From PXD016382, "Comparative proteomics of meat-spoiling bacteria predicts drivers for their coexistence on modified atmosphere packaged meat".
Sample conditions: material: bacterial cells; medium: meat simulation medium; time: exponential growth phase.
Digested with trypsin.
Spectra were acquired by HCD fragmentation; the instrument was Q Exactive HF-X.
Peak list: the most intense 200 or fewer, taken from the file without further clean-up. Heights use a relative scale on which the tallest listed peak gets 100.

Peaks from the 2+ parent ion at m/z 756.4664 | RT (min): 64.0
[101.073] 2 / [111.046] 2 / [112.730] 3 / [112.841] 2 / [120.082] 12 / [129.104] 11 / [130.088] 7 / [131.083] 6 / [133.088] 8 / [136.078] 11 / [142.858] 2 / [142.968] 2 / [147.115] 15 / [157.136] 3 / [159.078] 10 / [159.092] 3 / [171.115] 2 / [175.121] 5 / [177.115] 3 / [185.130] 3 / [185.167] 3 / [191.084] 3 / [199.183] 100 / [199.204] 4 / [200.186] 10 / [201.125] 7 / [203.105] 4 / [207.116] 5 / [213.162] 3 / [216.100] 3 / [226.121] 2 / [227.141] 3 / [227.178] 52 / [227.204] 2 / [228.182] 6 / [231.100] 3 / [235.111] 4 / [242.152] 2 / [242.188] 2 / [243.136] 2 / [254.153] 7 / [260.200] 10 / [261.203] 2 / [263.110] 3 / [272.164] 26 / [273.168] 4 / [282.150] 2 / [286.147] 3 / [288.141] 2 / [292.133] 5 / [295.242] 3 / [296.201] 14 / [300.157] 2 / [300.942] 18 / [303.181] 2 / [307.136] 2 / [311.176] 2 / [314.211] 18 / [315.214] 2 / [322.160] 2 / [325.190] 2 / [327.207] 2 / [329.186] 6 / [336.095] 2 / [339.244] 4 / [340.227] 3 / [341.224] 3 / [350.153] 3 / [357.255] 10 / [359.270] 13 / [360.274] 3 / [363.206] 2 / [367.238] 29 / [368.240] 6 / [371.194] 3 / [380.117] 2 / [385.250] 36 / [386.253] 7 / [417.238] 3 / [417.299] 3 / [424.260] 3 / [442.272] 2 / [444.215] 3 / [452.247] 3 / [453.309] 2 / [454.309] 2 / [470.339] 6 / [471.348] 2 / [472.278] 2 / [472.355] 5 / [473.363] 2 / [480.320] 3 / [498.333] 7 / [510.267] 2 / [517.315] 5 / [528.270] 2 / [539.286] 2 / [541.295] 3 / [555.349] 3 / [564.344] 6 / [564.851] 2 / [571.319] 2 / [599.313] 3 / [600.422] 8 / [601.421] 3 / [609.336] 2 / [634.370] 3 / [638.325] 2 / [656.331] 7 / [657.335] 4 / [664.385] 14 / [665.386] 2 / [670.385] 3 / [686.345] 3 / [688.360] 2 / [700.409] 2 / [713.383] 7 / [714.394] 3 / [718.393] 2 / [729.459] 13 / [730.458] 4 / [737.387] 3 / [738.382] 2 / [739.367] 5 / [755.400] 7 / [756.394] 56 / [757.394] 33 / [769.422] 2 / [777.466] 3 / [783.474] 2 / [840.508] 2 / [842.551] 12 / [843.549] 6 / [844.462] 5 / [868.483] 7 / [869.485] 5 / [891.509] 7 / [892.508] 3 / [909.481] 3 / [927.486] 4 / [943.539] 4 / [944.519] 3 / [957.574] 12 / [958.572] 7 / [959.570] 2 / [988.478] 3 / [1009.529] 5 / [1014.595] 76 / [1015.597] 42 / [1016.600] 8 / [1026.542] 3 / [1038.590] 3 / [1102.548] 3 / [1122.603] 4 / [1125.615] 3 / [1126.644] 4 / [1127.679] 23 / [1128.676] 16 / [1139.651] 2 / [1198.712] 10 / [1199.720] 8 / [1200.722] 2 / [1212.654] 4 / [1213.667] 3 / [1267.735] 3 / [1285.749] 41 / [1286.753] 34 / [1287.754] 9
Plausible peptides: {"LISALGDLEQIVIK": 0.99}
Molecular formula: C69H122N16O21
Protein: Glycine--tRNA ligase beta subunit (glyS, A0ABM9UZX7)
Residues: 674-687
Organism: Leuconostoc gasicomitatum
Peak identities: immonium Q (101.07); y1-18 (129.10); y1-17 (130.09); SA-28 internal (131.08); y1 (147.12); AL-28 internal (157.14); SA internal (159.08); LG internal (171.12); AL internal (185.13); IV-28 internal (185.17); a2 (199.18); a2 13C (200.19); IS internal (201.13); IV internal (213.16); b2 (227.18); b2 13C (228.18); QI internal (242.15); y2-18 (242.19); LE internal (243.14); ISA-18 internal (254.15); y2 (260.20); y2 13C (261.20); ISA internal (272.16); ISA internal 13C (273.17); b3-18 (296.20); b3 (314.21); b3 13C (315.21); SALG internal (329.19); QIV internal (341.22); a4 (357.26); y3 (359.27); y3 13C (360.27); b4-18 (367.24); b4-18 13C (368.24); LEQ internal (371.19); b4 (385.25); b4 13C (386.25); QIVI internal (454.31); a5 (470.34); y4 (472.36); b5-18 (480.32); b5 (498.33); y10^2 (564.34); y12-18^2 (634.37); b7 (670.39); y6 (729.46); y6 13C (730.46); b8 (783.47); y7 (842.55); y7 13C (843.55); y8 (957.57); y8 13C (958.57); y8 13C2 (959.57); y9 (1014.60); y9 13C (1015.60); y9 13C2 (1016.60); y10 (1127.68); y10 13C (1128.68); y11 (1198.71); y11 13C (1199.72); y11 13C2 (1200.72); y12-18 (1267.74); y12 (1285.75); y12 13C (1286.75); y12 13C2 (1287.75)